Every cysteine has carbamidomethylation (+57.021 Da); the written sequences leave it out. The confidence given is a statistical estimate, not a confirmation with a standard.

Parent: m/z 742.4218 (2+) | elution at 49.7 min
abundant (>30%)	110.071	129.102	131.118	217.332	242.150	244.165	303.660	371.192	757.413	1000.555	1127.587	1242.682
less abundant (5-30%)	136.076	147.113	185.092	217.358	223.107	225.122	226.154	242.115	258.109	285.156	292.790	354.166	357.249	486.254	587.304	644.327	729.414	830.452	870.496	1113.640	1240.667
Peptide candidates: {"LQELGLTKEDIPK": "99%"}
Calculated mass: 1482.8294 Da
Mass error: -0.2 ppm
Explained intensity: 66%
Cleavages seen: 8 of 12
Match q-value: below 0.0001
Protein: Glycerol dehydrogenase (IGS65_001785, A0AAX1K409)
Location: 316-328
Organism: Streptococcus mutans
Residues the ladder does not order: L1-Q2, G5-L6, K8-D10
Matched peaks:
244.17	y2
242.15	b2
371.19	b3
129.10	y1-H2O
1000.56	y9
1242.68	y11
1127.59	b10
1240.67	b11
147.11	y1
225.12	b2-NH3
1113.64	y10
486.25	internal KEDI
226.15	y2-H2O
357.25	y3
729.41	y6
830.45	y7
354.17	b3-NH3
258.11	internal QE

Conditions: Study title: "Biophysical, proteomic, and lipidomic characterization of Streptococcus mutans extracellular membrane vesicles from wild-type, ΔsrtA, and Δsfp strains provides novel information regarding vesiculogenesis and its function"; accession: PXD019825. The sample was obtained from Streptococcus mutans serotype C. Experimental condition: material: cytoplasmic membrane; medium: Terleckyj defined medium; genotype: wild type. Digestion was done with trypsin. The instrument in this experiment was Q Exactive HF.